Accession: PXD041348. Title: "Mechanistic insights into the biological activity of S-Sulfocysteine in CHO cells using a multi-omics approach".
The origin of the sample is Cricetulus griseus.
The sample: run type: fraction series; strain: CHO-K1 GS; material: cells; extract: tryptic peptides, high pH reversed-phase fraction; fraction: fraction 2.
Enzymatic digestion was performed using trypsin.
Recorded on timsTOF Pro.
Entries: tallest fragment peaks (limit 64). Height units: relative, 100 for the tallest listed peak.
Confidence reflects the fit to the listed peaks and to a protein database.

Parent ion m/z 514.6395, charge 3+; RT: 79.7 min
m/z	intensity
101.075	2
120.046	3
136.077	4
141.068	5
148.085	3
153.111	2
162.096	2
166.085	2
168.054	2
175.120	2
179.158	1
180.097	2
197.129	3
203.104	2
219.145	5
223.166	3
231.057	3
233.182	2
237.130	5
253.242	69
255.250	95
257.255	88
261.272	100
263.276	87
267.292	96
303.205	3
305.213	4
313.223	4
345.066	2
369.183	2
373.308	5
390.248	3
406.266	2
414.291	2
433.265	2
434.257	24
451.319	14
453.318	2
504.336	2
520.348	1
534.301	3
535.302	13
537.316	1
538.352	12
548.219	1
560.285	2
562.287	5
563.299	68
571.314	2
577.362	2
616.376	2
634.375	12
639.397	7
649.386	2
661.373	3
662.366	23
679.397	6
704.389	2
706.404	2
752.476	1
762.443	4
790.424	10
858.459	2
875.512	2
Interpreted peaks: y1 (451.319); y2 (538.352); y3 (639.397); y4 (752.476); b1 (434.257); b2 (563.299); b3 (662.366); b4 (790.424); a1 (406.266); a2 (535.302); a3 (634.375); tag ion (305.213)
Peptide: [+304.2071]-EEVQLTSK[+304.2071] (99%)
Modifications: a TMTpro tag on the N-terminus and a TMTpro tag on K8
Calculated mass: 1540.8958 Da
Bond coverage: 7 of 7
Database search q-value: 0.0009
Order not fixed by the main ion series: none